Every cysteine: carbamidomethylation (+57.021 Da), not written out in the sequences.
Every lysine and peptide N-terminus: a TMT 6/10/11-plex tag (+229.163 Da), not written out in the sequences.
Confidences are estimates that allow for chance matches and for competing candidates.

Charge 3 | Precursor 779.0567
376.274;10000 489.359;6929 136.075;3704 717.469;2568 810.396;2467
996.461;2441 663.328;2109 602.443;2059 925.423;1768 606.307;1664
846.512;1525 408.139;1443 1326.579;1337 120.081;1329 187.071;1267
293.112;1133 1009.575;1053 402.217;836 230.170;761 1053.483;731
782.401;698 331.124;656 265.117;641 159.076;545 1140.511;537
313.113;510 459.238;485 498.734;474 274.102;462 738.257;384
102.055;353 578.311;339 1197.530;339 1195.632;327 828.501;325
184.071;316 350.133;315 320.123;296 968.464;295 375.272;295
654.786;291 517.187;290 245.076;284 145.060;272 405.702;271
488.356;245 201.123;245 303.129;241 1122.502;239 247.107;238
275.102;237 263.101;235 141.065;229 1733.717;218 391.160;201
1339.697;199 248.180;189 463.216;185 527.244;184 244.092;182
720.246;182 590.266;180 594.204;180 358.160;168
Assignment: GDGFGFN(+0.98)AGSGEYEDLIK
Posterior probability: 99%
Close rivals: none close
PTMs: deamidation on N7; Molecular formula: C99[13C]8H157N21[15N]2O35; Matched intensity: 92%; Cleavages seen: 16 of 17; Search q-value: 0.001; Organism: Oceanidesulfovibrio marinus; Stretches of unproven order: G1-D2
Identified fragments:
376.274;10000 [y1] 489.359;6929 [y2] 136.075;3704 [immonium Y] 717.469;2568 [y4] 810.396;2467 [b6]
996.461;2441 [b8] 663.328;2109 [b5] 602.443;2059 [y3] 925.423;1768 [b7] 606.307;1664 [b4]
846.512;1525 [y5] 408.139;1443 [internal YED] 1326.579;1337 [b12] 120.081;1329 [immonium F] 187.071;1267 [internal N(+0.98)A]
293.112;1133 [internal EY] 1009.575;1053 [y6] 402.217;836 [b2] 230.170;761 [cleaved tag] 1053.483;731 [b9]
782.401;698 [a6] 331.124;656 [internal N(+0.98)AGS] 265.117;641 [internal EY-CO] 159.076;545 [internal N(+0.98)A-CO] 1140.511;537 [b10]
313.113;510 [unknown] 459.238;485 [b3] 498.734;474 [unknown] 274.102;462 [internal SGE] 738.257;384 [unknown]
102.055;353 [immonium E] 578.311;339 [a4] 1197.530;339 [b11] 1195.632;327 [y8] 828.501;325 [y5-H2O]
184.071;316 [unknown] 350.133;315 [internal GEY] 320.123;296 [internal DGF] 968.464;295 [a8] 375.272;295 [unknown]
654.786;291 [unknown] 517.187;290 [unknown] 245.076;284 [internal ED] 145.060;272 [internal GS] 405.702;271 [unknown]
488.356;245 [unknown] 201.123;245 [unknown] 303.129;241 [unknown] 1122.502;239 [b10-H2O] 247.107;238 [unknown]
275.102;237 [internal EY-H2O] 263.101;235 [internal FN(+0.98)] 141.065;229 [unknown] 1733.717;218 [b15] 391.160;201 [internal GFN(+0.98)A]
1339.697;199 [y10] 248.180;189 [unknown] 463.216;185 [unknown] 527.244;184 [unknown] 244.092;182 [internal N(+0.98)AG]
720.246;182 [unknown] 590.266;180 [unknown] 594.204;180 [unknown] 358.160;168 [internal EDL]

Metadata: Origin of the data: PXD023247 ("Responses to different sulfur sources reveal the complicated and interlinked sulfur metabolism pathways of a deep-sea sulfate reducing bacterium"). The specimen is from Oceanidesulfovibrio marinus. Sample details: run type: fraction series; strain: CS1; material: cells. Digested with trypsin. Acquisition details: instrument Q Exactive Plus, fragmentation HCD.